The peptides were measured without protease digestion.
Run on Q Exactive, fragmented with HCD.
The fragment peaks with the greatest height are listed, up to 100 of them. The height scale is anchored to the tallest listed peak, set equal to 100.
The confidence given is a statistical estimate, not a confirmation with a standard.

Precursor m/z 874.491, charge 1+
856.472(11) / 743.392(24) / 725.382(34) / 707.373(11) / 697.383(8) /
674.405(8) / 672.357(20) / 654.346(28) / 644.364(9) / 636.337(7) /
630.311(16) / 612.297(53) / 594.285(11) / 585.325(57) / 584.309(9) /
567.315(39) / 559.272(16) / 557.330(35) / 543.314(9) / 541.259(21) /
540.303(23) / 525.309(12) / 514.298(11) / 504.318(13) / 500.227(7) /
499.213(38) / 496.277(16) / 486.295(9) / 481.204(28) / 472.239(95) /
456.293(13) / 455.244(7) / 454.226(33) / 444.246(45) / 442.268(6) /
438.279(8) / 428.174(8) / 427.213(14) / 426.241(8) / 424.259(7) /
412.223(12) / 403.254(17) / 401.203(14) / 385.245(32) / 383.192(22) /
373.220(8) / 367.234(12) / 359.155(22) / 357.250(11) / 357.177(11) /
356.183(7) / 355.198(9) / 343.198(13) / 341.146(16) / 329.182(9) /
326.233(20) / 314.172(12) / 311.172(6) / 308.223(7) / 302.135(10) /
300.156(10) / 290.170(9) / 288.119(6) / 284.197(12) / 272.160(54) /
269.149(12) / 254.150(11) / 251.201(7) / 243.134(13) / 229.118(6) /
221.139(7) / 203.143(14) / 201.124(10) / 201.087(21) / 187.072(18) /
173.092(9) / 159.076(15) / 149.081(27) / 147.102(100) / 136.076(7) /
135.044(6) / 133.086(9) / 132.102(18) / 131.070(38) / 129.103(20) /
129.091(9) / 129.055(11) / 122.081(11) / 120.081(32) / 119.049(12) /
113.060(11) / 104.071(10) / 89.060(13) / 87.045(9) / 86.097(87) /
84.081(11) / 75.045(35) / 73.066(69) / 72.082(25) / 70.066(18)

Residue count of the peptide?
Number of residues: 9.

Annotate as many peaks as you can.
132.102 [y1], 290.170 [y3], 403.254 [y4], 674.405 [y7], 201.087 [b2], 302.135 [b3], 359.155 [b4], 472.239 [b5], 585.325 [b6], 672.357 [b7], 743.392 [b8], 272.160 [y3-H2O], 385.245 [y4-H2O], 341.146 [b4-H2O], 454.226 [b5-H2O], 567.315 [b6-H2O], 654.346 [b7-H2O], 725.382 [b8-H2O], 173.092 [a2], 444.246 [a5], 557.330 [a6], 644.364 [a7], 856.472 [prec-H2O], 284.197 [GLL internal], 288.119 [ETG internal], 401.203 [ETGL internal], 86.097 [L/I immonium]

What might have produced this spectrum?
AETGLLSAI (0.99)

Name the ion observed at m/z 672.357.
The m/z 672.357 peak is b7, meaning the first 7 residues (AETGLLS), charge 1+.

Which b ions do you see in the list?
b2, b3, b4, b5, b6, b7 and b8.